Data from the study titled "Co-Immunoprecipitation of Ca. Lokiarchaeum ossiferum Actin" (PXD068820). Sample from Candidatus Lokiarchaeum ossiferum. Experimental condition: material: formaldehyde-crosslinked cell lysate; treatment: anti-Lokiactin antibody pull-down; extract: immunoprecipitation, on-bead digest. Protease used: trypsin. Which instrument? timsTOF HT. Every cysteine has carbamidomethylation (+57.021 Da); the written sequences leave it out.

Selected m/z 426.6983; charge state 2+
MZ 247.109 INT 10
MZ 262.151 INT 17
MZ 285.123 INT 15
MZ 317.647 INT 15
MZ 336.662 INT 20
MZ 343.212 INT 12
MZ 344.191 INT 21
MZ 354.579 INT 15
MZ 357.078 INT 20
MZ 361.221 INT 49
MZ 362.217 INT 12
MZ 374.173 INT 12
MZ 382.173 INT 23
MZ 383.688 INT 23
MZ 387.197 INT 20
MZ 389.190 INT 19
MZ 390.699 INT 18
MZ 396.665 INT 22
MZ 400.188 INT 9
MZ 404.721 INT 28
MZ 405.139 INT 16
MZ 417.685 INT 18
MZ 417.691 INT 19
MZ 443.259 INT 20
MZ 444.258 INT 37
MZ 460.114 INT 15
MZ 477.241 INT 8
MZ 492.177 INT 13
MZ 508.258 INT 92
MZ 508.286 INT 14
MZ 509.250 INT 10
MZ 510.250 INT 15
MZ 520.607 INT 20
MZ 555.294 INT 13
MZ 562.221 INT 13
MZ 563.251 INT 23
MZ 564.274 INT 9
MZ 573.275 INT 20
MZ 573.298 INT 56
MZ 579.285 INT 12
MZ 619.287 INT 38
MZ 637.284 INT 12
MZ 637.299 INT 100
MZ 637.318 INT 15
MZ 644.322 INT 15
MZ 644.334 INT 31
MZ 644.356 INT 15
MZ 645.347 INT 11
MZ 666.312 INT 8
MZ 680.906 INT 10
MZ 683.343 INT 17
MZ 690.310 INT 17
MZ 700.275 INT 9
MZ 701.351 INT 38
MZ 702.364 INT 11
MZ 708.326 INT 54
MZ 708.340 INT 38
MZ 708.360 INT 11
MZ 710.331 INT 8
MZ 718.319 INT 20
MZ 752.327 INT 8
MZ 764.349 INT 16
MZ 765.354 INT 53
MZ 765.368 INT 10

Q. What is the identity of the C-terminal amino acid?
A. The residue is arginine (R).

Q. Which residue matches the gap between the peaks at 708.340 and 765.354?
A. Difference 57.014, in line with glycine (G) (residue mass 57.021).

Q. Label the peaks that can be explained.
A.
ion	m/z
y5	637.299
y4	508.258
y5-CH4SO	573.298
y7	765.354
y3	361.221
y5-H2O	619.287
y6	708.340
y4-CH4SO	444.258
y6-CH4SO	644.334
y3-NH3	344.191
p-H2O^2+	417.691
y2	262.151
b5	492.177
y3-H2O	343.212
y7-H2O^2+	374.173

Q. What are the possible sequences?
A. SGAEM[Oxidation]VSR
Posterior probability: 0.99